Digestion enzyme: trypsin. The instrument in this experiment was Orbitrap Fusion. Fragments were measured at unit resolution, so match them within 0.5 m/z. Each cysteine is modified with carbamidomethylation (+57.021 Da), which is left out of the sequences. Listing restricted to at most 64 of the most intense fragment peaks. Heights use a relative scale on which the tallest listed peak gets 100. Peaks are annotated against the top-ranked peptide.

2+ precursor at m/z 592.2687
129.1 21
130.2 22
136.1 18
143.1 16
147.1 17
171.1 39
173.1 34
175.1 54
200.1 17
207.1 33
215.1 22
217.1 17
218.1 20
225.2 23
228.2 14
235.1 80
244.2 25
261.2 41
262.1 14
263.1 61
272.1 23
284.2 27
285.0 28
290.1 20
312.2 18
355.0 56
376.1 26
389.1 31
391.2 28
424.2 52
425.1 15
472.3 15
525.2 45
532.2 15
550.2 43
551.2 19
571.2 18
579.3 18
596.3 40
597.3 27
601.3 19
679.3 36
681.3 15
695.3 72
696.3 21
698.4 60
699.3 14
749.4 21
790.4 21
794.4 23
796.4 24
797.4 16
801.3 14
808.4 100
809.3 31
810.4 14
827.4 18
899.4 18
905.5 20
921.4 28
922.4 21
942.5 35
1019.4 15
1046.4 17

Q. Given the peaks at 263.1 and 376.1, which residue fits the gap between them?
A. The peaks are 113.0 apart, matching leucine or isoleucine (L/I) with residue mass 113.1.

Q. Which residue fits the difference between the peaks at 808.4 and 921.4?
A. Gap: 113.0 | Match: leucine or isoleucine (L/I) | Residue mass: 113.1

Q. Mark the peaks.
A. y1 175.1, a2 235.1, b2 263.1, b3 376.1, y4-H2O 532.2, y4 550.2, y4 13C 551.2, y5 679.3, y6-H2O 790.4, y6 808.4, y6 13C 809.3, y7 921.4, y7 13C 922.4

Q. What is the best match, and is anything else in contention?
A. M(+15.99)DIEEFVER [near certain, 99%]

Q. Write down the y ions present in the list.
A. y1, y4, y5, y6 and y7.